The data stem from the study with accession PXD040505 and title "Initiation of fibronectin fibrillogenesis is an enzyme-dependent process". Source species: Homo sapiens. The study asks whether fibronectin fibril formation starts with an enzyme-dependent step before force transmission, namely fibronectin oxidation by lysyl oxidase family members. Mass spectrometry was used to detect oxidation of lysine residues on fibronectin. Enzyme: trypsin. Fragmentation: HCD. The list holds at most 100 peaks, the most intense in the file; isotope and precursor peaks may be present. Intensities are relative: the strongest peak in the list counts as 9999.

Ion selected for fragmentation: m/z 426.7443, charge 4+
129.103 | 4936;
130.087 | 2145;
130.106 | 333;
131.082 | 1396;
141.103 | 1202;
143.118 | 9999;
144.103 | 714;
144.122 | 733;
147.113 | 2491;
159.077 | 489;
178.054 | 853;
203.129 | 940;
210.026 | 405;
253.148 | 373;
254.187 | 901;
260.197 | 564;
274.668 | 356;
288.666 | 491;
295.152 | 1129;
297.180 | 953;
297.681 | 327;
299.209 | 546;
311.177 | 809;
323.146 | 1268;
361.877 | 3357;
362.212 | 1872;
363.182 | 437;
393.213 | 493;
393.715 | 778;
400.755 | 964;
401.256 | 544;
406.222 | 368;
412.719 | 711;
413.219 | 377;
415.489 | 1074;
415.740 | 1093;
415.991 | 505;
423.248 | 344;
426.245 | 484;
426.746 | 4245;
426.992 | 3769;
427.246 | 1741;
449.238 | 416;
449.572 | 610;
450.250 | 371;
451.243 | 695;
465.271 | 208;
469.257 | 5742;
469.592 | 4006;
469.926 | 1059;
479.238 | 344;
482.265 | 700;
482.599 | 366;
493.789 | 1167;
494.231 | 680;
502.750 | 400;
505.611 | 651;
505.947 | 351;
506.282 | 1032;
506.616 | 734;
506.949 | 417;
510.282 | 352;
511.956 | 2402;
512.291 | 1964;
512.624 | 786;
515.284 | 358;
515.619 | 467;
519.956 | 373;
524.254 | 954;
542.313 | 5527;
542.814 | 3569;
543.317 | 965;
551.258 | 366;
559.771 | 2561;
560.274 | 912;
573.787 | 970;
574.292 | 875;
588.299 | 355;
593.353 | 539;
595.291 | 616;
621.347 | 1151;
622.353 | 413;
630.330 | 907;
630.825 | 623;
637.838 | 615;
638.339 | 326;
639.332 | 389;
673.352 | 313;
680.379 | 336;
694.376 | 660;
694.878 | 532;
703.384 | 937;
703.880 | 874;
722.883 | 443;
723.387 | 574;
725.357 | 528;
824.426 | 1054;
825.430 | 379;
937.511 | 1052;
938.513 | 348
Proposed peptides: {"LKGGAH(cam)PGEGRVEVLK": "40%", "LK(cam)GGAHPGEGRVEVLK": "25%", "(cam)-LKGGAHPGEGRVEVLK": "20%"}
Protein match: Lysyl oxidase homolog 3 (LOXL3, P58215)
Precursor neutral mass: 1702.948 Da
Ions assigned for the first candidate: 147.113 is y1 | 260.197 is y2 | 400.755 is y7^2+ | 465.271 is y8^2+ | 493.789 is y9^2+ | 542.313 is y10^2+ | 361.877 is y10^3+ | 450.250 is y12^3+ | 703.384 is y13^2+ | 469.257 is y13^3+ | 299.209 is b3 | 621.347 is b6 | 311.177 is b6^2+ | 406.222 is b12^3+ | 673.352 is b13^2+ | 449.238 is b13^3+ | 722.883 is b14^2+ | 482.265 is b14^3+ | 519.956 is b15^3+ | 129.103 is y1-H2O | 130.087 is y1-NH3 | 694.376 is y13-H2O^2+ | 723.387 is y14-NH3^2+ | 141.103 is b3-H2O^2+ | 593.353 is a6 | 426.746 is parent^4+ | 323.146 is internal-GAH(cam) | 130.106 is y1-H2O isotope | 362.212 is y10^3+ isotope | 401.256 is y7^2+ isotope | 449.572 is b13^3+ isotope | 469.592 is y13^3+ isotope | 469.926 is y13^3+ 2nd isotope | 482.599 is b14^3+ isotope | 542.814 is y10^2+ isotope | 543.317 is y10^2+ 2nd isotope | 622.353 is b6 isotope | 694.878 is y13-H2O^2+ isotope | 703.880 is y13^2+ isotope